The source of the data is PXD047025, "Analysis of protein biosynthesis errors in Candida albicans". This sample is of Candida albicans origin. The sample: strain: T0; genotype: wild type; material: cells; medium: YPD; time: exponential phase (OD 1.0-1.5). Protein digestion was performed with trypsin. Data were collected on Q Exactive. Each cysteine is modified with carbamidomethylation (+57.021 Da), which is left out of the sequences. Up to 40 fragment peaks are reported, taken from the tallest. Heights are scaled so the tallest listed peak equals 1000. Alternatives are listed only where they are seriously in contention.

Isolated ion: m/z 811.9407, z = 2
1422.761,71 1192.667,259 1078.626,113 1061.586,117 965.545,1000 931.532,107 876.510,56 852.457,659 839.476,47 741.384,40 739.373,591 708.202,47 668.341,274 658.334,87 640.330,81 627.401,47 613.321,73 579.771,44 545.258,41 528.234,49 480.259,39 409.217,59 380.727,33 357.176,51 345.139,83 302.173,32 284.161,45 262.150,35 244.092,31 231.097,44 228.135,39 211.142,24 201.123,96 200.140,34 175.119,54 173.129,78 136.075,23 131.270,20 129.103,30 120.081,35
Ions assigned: {"immonium F": 120.081, "a2": 173.129, "y1": 175.119, "int. NI-CO": 200.140, "b2": 201.123, "int. NI": 228.135, "int. TE": 231.097, "int. EN": 244.092, "y2": 262.150, "b3-H2O": 284.161, "b3": 302.173, "int. TEN": 345.139, "int. ENI": 357.176, "y3": 409.217, "y4": 480.259, "b5-NH3": 528.234, "b5": 545.258, "b6-H2O": 640.330, "b6": 658.334, "y6": 668.341, "y7": 739.373, "y8": 852.457, "y9": 965.545, "y10-NH3": 1061.586, "y10": 1078.626, "y11": 1192.667, "y13": 1422.761}
First choice: SLTENILLASTAFSR
Confidence in the match: almost certain
Precursor error: -0.4 ppm
Explained intensity: 87%
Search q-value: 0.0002
Taxon: Candida albicans
Measured neutral mass: 1621.867 Da
Order not fixed by the main ion series: S1-L2, S10-T11